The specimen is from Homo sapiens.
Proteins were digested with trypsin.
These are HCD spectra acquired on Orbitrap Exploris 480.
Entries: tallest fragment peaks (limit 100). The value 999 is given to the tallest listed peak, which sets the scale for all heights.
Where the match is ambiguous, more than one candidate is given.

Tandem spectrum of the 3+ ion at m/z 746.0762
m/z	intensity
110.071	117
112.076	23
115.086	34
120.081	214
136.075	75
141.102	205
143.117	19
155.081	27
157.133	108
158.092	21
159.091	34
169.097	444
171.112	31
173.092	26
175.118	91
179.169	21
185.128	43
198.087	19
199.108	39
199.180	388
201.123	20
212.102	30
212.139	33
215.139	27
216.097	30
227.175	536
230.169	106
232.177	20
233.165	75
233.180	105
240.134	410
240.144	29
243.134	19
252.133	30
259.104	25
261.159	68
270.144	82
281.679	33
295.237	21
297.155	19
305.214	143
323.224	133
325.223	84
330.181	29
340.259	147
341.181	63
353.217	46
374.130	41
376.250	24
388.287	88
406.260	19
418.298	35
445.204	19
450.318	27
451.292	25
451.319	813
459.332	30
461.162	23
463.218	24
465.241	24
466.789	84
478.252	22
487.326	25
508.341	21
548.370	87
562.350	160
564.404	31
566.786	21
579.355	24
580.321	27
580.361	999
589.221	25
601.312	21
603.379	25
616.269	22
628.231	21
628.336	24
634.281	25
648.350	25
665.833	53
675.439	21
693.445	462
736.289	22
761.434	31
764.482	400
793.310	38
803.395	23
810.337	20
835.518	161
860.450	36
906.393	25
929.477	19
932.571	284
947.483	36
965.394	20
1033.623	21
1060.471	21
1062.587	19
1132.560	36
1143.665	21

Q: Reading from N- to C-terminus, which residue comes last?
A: K = lysine.

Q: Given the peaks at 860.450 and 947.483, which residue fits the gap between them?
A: The peaks are 87.033 apart, matching serine (S) with residue mass 87.032.

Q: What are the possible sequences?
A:
1. LLLFSDGNSQGATPAAIEK[TMTpro] 99%

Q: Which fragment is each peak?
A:
m/z 120.081: imm. F
m/z 141.102: internal-PA-CO
m/z 155.081: internal-AT-H2O
m/z 157.133: internal-AI-CO
m/z 169.097: internal-PA
m/z 171.112: internal-TP-CO
m/z 173.092: internal-AT
m/z 185.128: internal-AI
m/z 198.087: internal-SQ-H2O
m/z 199.108: internal-TP
m/z 199.180: a2
m/z 215.139: internal-IE-CO
m/z 216.097: internal-SQ
m/z 227.175: b2
m/z 233.165: internal-LF-CO
m/z 240.134: internal-PAA
m/z 243.134: internal-IE
m/z 252.133: internal-ATP-H2O
m/z 259.104: internal-GNS
m/z 261.159: internal-LF
m/z 270.144: internal-ATP
m/z 281.679: y2-H2O^2
m/z 305.214: tag ion
m/z 340.259: b3
m/z 341.181: internal-ATPA
m/z 353.217: internal-PAAI
m/z 374.130: internal-SDGN
m/z 451.319: y1
m/z 459.332: a4
m/z 463.218: internal-LFSD
m/z 466.789: y6^2
m/z 487.326: b4
m/z 562.350: y2-H2O
m/z 580.361: y2
m/z 675.439: y3-H2O
m/z 693.445: y3
m/z 764.482: y4
m/z 835.518: y5
m/z 860.450: b8
m/z 929.477: b9-H2O
m/z 932.571: y6
m/z 947.483: b9
m/z 1033.623: y7
m/z 1132.560: b11
m/z 1143.665: y9-H2O

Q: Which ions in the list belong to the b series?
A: b2, b3, b4, b8, b9 and b11.

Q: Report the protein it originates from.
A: Collagen alpha-1(VI) chain (COL6A1, P12109), residues 939 to 957.

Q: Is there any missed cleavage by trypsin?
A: The peptide contains none.